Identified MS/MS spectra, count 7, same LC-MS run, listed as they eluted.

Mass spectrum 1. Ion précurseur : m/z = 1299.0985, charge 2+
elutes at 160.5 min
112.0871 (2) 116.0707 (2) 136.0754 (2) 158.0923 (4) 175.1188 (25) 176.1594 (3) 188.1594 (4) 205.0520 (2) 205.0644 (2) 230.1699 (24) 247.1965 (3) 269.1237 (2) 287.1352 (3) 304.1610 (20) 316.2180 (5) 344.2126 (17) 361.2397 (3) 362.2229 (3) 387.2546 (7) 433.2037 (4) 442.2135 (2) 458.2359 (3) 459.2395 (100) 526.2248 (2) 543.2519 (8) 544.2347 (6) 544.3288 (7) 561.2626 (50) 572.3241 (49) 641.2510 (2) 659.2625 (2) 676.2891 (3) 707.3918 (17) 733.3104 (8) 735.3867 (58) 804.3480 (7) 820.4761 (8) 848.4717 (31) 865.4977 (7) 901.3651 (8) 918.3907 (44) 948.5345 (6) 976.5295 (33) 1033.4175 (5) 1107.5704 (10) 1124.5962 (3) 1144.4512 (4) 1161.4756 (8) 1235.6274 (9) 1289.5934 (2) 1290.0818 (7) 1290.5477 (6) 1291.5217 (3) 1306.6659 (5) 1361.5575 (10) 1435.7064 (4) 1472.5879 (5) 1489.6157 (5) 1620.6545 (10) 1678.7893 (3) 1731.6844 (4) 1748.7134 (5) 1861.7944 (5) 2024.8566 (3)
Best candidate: [TMT6plex]-NDLYLQMQAEQDNAGDQEER via the M+1 peak (0.99)
Share of listed intensity explained: 92%; Cleavages seen: 19 of 19; From protein: Myosin (A0A023PPQ5); Residues whose order the peaks leave open: none
Marked peaks: imm(R-NH3) 112.0871, imm(Y) 136.0754, y1-NH3 158.0923, y1 175.1188, tag ion 230.1699, y2-NH3 287.1352, y2 304.1610, a1 316.2180, b1 344.2126, y3 433.2037, b2-NH3 442.2135, b2 459.2395, y4-H2O 543.2519, y4-NH3 544.2347, a3 544.3288, y4 561.2626, b3 572.3241, y5-NH3 659.2625, y5 676.2891, a4 707.3918, y6 733.3104, b4 735.3867, y7 804.3480, a5 820.4761, b5 848.4717, y8-NH3 901.3651, y8 918.3907, a6 948.5345, b6 976.5295, y9 1033.4175, b7 1107.5704, y10-NH3 1144.4512, y10 1161.4756, b8 1235.6274, precursor-H2O^2 1289.5934, precursor-NH3^2 1290.0818, b9 1306.6659, y12 1361.5575, b10 1435.7064, y13-NH3 1472.5879, y13 1489.6157, y14 1620.6545, b12 1678.7893, y15-NH3 1731.6844, y15 1748.7134, y16 1861.7944, y17 2024.8566

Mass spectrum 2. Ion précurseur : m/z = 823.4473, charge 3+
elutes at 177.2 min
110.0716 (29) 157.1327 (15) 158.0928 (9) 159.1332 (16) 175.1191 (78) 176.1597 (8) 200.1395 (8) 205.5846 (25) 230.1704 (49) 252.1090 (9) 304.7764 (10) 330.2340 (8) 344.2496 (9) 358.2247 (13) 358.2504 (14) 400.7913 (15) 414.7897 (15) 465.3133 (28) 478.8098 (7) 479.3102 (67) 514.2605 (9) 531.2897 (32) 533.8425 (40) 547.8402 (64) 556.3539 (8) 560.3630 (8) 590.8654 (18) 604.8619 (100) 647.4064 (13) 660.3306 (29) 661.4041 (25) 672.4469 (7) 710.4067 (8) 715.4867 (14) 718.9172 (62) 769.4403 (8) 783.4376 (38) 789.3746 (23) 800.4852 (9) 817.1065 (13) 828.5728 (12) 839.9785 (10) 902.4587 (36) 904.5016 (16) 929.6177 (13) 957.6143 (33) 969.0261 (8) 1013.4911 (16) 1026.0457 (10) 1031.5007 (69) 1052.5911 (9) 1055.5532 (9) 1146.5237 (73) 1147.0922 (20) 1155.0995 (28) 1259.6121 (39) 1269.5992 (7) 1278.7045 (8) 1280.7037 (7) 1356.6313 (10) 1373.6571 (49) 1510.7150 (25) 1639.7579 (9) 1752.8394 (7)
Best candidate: [TMT6plex]-QK[TMT6plex]LEHNIDELEENLER via the M+1 peak (0.99)
Share of listed intensity explained: 78%; Cleavages seen: 14 of 15; From protein: Myosin (A0A023PPQ5); Residues whose order the peaks leave open: L14-E15
Marked peaks: imm(H) 110.0716, y1-NH3 158.0928, y1 175.1191, tag ion 230.1704, HN internal 252.1090, a1 330.2340, b1 358.2247, b2^2 358.2504, b3^2 414.7897, b4^2 479.3102, y4-NH3 514.2605, y4 531.2897, b5^2 547.8402, b6^2 604.8619, y5 660.3306, b7^2 661.4041, b8-NH3^2 710.4067, b2 715.4867, b8^2 718.9172, b9^2 783.4376, y6 789.3746, precursor-H2O^3 817.1065, b3 828.5728, b10^2 839.9785, y7 902.4587, b11^2 904.5016, a4 929.6177, b4 957.6143, b12^2 969.0261, y8-H2O 1013.4911, b13^2 1026.0457, y8 1031.5007, y15^2 1055.5532, y9 1146.5237, y10 1259.6121, y11-NH3 1356.6313, y11 1373.6571, y12 1510.7150, y13 1639.7579, y14 1752.8394

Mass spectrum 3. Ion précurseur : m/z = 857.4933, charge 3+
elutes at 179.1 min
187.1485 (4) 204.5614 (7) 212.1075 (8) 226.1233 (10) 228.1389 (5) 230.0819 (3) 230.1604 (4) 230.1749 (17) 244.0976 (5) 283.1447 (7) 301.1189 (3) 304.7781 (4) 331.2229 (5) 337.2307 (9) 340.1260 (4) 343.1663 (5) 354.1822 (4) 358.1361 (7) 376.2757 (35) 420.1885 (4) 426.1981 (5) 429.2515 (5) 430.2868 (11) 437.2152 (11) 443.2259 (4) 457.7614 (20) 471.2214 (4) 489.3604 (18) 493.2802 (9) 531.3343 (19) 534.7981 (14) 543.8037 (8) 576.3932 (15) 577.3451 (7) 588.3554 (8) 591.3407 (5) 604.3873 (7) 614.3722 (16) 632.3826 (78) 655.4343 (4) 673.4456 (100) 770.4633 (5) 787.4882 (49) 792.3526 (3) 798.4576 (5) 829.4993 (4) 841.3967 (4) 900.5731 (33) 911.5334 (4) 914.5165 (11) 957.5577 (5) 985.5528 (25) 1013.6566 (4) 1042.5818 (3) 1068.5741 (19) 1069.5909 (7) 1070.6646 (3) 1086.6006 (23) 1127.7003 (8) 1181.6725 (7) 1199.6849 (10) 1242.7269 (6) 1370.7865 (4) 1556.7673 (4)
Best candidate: [TMT6plex]-TVTTPQGATIQN[Deamidated]GGIINPSLK[TMT6plex] via the M+1 peak (0.90)
Share of listed intensity explained: 65%; Cleavages seen: 16 of 20; From protein: Ependymin-related protein 4.10 (A0A411F674); Residues whose order the peaks leave open: T1-V2, P5-G7
Marked peaks: QN[Deamidated]GG internal 358.1361, y1 376.2757, b2 430.2868, y2 489.3604, b3 531.3343, y3 576.3932, a4 604.3873, b4-H2O 614.3722, b4 632.3826, y4-H2O 655.4343, y4 673.4456, y5-NH3 770.4633, y5 787.4882, y6 900.5731, b7 914.5165, a8 957.5577, b8 985.5528, y7 1013.6566, b9 1086.6006, y9 1127.7003, b10-H2O 1181.6725, b10 1199.6849, y10 1242.7269, y11 1370.7865

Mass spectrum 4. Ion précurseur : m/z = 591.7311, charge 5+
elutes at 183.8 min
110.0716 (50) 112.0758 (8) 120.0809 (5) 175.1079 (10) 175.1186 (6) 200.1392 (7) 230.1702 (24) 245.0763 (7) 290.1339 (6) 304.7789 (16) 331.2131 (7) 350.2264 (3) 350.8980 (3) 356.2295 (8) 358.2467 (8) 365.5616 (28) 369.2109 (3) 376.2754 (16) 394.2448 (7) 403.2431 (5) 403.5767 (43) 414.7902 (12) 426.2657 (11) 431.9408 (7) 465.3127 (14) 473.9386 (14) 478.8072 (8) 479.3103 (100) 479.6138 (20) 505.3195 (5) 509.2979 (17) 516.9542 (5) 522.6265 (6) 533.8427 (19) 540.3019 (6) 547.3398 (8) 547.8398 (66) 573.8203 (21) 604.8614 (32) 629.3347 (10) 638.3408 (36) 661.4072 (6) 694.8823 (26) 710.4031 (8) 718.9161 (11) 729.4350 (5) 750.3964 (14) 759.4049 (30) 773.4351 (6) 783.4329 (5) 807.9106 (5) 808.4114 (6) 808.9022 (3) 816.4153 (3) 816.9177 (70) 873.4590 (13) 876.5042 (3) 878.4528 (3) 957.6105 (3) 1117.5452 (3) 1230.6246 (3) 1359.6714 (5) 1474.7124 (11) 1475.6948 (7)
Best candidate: [TMT6plex]-QK[TMT6plex]LEHNIDELEENLEREK[TMT6plex] via the M+1 peak (0.99)
Share of listed intensity explained: 76%; Cleavages seen: 14 of 17; From protein: Myosin (A0A023PPQ5); Residues whose order the peaks leave open: Q1-K2, N13-E15
Marked peaks: imm(H) 110.0716, tag ion 230.1702, DE internal 245.0763, y3^2 331.2131, b2^2 358.2467, b5^3 365.5616, y1 376.2754, b6^3 403.5767, b3^2 414.7902, b4^2 479.3103, b8^3 479.6138, y2 505.3195, y6^2 509.2979, b9^3 522.6265, b5^2 547.8398, y7^2 573.8203, b6^2 604.8614, y8-H2O^2 629.3347, y8^2 638.3408, y9^2 694.8823, b8-NH3^2 710.4031, b8^2 718.9161, y10-H2O^2 750.3964, y10^2 759.4049, y4-NH3 773.4351, b9^2 783.4329, y11-H2O^2 807.9106, y11-NH3^2 808.4114, y11^2 816.9177, y12^2 873.4590, b4 957.6105

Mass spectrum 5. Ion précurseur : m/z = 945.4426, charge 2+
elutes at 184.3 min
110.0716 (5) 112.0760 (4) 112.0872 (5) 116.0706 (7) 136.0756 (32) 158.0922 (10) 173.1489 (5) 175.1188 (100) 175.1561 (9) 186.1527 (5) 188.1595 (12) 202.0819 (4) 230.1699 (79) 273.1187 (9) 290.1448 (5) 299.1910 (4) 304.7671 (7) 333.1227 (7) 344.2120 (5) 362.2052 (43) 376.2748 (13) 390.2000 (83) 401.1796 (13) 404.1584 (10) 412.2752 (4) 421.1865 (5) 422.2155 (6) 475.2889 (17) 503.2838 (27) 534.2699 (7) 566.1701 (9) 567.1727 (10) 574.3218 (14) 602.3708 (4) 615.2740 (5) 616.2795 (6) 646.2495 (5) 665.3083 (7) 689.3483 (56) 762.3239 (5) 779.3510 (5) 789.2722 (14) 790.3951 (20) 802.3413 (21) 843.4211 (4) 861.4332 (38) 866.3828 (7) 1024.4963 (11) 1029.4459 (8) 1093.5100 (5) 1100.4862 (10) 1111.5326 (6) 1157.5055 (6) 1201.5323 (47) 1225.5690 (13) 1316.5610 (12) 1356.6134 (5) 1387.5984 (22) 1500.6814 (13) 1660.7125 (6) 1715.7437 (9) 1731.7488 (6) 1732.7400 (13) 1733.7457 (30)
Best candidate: [TMT6plex]-C[Carbamidomethyl]IADTAYSNMLMDR (0.99)
Share of listed intensity explained: 76%; Cleavages seen: 13 of 13; Residues whose order the peaks leave open: none
Marked peaks: imm(R-NH3) 112.0872, imm(Y) 136.0756, y1-NH3 158.0922, y1 175.1188, SN internal 202.0819, tag ion 230.1699, y2-NH3 273.1187, y2 290.1448, SNM internal 333.1227, a1 362.2052, b1 390.2000, y3-NH3 404.1584, y3 421.1865, a2 475.2889, b2 503.2838, y4 534.2699, b3 574.3218, y5 665.3083, b4 689.3483, y6-NH3 762.3239, y6 779.3510, b5 790.3951, b6-H2O 843.4211, b6 861.4332, y7 866.3828, b7 1024.4963, y8 1029.4459, b8-H2O 1093.5100, y9 1100.4862, b8 1111.5326, y10 1201.5323, b9 1225.5690, y11 1316.5610, b10 1356.6134, y12 1387.5984, y13 1500.6814

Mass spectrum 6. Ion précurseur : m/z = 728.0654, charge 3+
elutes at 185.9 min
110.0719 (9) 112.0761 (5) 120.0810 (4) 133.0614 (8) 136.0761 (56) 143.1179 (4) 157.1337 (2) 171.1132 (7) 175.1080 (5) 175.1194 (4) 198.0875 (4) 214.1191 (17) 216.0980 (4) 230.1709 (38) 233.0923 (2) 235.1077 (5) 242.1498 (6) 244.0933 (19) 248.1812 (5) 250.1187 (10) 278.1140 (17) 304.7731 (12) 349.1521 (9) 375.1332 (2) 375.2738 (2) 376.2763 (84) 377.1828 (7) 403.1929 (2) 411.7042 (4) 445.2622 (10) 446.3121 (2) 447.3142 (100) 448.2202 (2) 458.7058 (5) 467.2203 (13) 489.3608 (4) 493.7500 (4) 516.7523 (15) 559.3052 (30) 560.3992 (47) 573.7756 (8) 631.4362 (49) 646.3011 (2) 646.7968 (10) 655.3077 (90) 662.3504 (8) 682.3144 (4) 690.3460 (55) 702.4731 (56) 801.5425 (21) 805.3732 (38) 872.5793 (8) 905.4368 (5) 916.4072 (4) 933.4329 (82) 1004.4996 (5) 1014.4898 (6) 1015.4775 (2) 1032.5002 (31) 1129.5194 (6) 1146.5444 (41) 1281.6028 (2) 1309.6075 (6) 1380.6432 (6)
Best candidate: [TMT6plex]-SQNMN[Deamidated]QVNYAVAALAK[TMT6plex] via the M+1 peak (0.90)
Share of listed intensity explained: 80%; Cleavages seen: 14 of 15; Residues whose order the peaks leave open: S1-Q2
Marked peaks: imm(Y) 136.0761, AV-CO internal 143.1179, AV internal 171.1132, VN internal 214.1191, N[Deamidated]Q-CO internal 216.0980, tag ion 230.1709, YA internal 235.1077, AVA internal 242.1498, N[Deamidated]Q internal 244.0933, NY-CO internal 250.1187, NY internal 278.1140, NYA internal 349.1521, MN[Deamidated]Q internal 375.1332, y1 376.2763, VNY internal 377.1828, b2 445.2622, y2 447.3142, VNYA internal 448.2202, b3 559.3052, y3 560.3992, y4 631.4362, a4 662.3504, b4 690.3460, y5 702.4731, y6 801.5425, b5 805.3732, y7 872.5793, a6 905.4368, b6-NH3 916.4072, b6 933.4329, a7 1004.4996, b7-H2O 1014.4898, b7-NH3 1015.4775, b7 1032.5002, b8-NH3 1129.5194, b8 1146.5444, b9 1309.6075, b10 1380.6432

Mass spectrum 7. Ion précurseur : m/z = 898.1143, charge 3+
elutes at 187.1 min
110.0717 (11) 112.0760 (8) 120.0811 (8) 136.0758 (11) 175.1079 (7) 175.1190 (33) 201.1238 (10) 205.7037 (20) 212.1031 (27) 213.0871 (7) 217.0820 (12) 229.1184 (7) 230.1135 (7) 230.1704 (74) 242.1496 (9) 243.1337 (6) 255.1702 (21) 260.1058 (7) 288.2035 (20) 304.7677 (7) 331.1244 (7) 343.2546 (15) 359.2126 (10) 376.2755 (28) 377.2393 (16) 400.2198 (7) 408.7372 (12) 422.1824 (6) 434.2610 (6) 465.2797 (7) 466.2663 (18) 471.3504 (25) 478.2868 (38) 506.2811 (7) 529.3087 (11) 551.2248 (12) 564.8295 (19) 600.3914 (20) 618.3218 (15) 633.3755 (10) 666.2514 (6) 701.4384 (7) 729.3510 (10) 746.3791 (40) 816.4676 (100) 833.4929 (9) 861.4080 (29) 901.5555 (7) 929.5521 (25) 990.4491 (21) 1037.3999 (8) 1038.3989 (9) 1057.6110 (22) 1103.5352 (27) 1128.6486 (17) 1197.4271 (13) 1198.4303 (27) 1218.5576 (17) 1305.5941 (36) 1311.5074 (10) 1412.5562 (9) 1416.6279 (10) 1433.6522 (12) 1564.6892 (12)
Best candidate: K[TMT6plex]LETDIQAMQSDLEDQSNELR (0.98)
Share of listed intensity explained: 64%; Cleavages seen: 17 of 20; From protein: Myosin (A0A023PPQ5); Residues whose order the peaks leave open: K1-L2, S17-E19
Marked peaks: y1 175.1190, DI-CO internal 201.1238, TD internal 217.0820, DI internal 229.1184, tag ion 230.1704, IQ internal 242.1496, LE internal 243.1337, MQ internal 260.1058, y2 288.2035, QSD internal 331.1244, y3-NH3 400.2198, b5^2 408.7372, b6^2 465.2797, b2 471.3504, b7^2 529.3087, b8^2 564.8295, b3 600.3914, y5 618.3218, b4 701.4384, y6-NH3 729.3510, y6 746.3791, b5 816.4676, y7 861.4080, a6 901.5555, b6 929.5521, y8 990.4491, b7 1057.6110, y9 1103.5352, b8 1128.6486, y10 1218.5576, y11 1305.5941, y12-NH3 1416.6279, y12 1433.6522, y13 1564.6892

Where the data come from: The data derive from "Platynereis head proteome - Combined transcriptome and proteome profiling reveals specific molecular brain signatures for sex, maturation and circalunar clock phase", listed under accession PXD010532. The sample was sourced from Platynereis dumerilii. The study profiles head proteomes of the marine annelid Platynereis dumerilii across sex, sexual maturation stage (immature, premature, mature) and circalunar phase (new moon versus free-running full moon), alongside transcriptomes from the same samples. A second TMT set compared immature animals at new moon and free-running full moon to confirm the strong lunar regulation of proteins. Experimental condition: material: head; time: immature; mixed in run: new moon and free-running full moon, immature heads. enzyme=trypsin. Data were collected with HCD fragmentation on Q Exactive.